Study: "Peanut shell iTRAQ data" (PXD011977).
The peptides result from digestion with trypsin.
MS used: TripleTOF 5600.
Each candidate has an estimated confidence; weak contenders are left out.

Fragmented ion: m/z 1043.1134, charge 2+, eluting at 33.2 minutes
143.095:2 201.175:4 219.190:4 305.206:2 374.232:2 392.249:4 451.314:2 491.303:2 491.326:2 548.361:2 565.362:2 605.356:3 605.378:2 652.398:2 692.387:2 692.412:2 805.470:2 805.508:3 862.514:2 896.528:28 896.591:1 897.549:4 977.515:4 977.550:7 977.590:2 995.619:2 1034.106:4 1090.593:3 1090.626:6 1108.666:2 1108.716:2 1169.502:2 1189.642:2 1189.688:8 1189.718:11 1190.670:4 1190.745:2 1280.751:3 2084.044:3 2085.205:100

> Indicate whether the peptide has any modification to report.
Yes, it carries an iTRAQ 8-plex tag on the N-terminus and an iTRAQ 8-plex tag on K14.

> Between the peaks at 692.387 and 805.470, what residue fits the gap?
The peaks are 113.083 apart, matching leucine or isoleucine (L/I) with residue mass 113.084.

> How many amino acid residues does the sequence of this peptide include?
The peptide is 14 residues long.

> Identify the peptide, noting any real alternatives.
(+304.21)-SVNSLGDLVPFSNK(+304.21)
Confidence: almost certain, 99%

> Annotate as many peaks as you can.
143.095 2 n/a
201.175 4 n/a
219.190 4 n/a
305.206 2 n/a
374.232 2 n/a
392.249 4 b1
451.314 2 y1
491.303 2 b2
491.326 2 n/a
548.361 2 n/a
565.362 2 y2
605.356 3 b3
605.378 2 n/a
652.398 2 y3
692.387 2 b4
692.412 2 n/a
805.470 2 b5
805.508 3 n/a
862.514 2 n/a
896.528 28 y5
896.591 1 n/a
897.549 4 n/a
977.515 4 b7
977.550 7 n/a
977.590 2 y6-H2O
995.619 2 n/a
1034.106 4 precursor-H2O++
1090.593 3 b8
1090.626 6 n/a
1108.666 2 y7
1108.716 2 n/a
1169.502 2 n/a
1189.642 2 n/a
1189.688 8 b9
1189.718 11 n/a
1190.670 4 n/a
1190.745 2 n/a
1280.751 3 n/a
2084.044 3 n/a
2085.205 100 n/a

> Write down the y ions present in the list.
y1, y2, y3, y5 and y7.

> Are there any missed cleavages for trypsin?
None.